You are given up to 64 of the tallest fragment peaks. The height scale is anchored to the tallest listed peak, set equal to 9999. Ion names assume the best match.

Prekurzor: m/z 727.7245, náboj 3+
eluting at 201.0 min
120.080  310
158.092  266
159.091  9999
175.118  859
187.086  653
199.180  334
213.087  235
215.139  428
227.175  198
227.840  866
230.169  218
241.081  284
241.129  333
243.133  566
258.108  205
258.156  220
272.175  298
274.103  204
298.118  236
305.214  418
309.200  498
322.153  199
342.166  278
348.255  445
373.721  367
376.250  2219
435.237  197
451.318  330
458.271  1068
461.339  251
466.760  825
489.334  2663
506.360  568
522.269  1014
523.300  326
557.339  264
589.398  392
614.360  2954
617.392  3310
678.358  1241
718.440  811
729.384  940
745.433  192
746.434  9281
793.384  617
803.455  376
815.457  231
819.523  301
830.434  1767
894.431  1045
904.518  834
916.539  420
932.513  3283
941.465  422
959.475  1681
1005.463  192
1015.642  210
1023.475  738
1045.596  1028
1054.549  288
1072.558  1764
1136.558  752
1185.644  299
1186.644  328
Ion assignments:
m/z 158.092: y1-NH3
m/z 159.091: imm(W)
m/z 175.118: y1
m/z 199.180: IL-CO internal
m/z 215.139: LE-CO internal
m/z 227.175: IL internal
m/z 243.133: LE internal
m/z 258.108: QE internal
m/z 258.156: y2-CH4SO
m/z 274.103: TDG internal
m/z 305.214: cleaved tag
m/z 322.153: y2
m/z 348.255: a1
m/z 376.250: b1
m/z 435.237: y3
m/z 458.271: y4-CH4SO
m/z 461.339: a2
m/z 489.334: b2
m/z 522.269: y4
m/z 557.339: y5-CH4SO
m/z 589.398: a3
m/z 614.360: y6-CH4SO
m/z 617.392: b3
m/z 678.358: y6
m/z 718.440: a4
m/z 729.384: y7-CH4SO
m/z 746.434: b4
m/z 793.384: y7
m/z 830.434: y8-CH4SO
m/z 894.431: y8
m/z 904.518: a5
m/z 932.513: b5
m/z 959.475: y9-CH4SO
m/z 1005.463: y9-H2O
m/z 1023.475: y9
m/z 1045.596: b6
m/z 1072.558: y10-CH4SO
m/z 1136.558: y10
m/z 1185.644: y11-CH4SO
m/z 1186.644: y11-CH4SO 13C
Top hit: [+304.2071]-ALQEWILETDGVSLM[+15.9949]R - firm, 99%
Modifications: a TMTpro tag on the N-terminus and oxidation on M15
Formula: C90[13C]7H158N22[15N]2O30S
Monoisotopic mass: 2180.1472 Da
Precursor mass error: +2.0 ppm
Intensity explained: 86%
Source protein: DNA-directed RNA polymerase II subunit RPB1 (POLR2A, P24928)
Residues: 1330-1345
Organism: Homo sapiens
Measured neutral mass: 2180.152 Da
Order not fixed by the main ion series: G11-V12

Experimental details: The biological source of the sample is Homo sapiens. Sample details: method: TMTpro 18-plex, Orbitrap HCD MS2. enzyme=trypsin. The fragments were produced by HCD.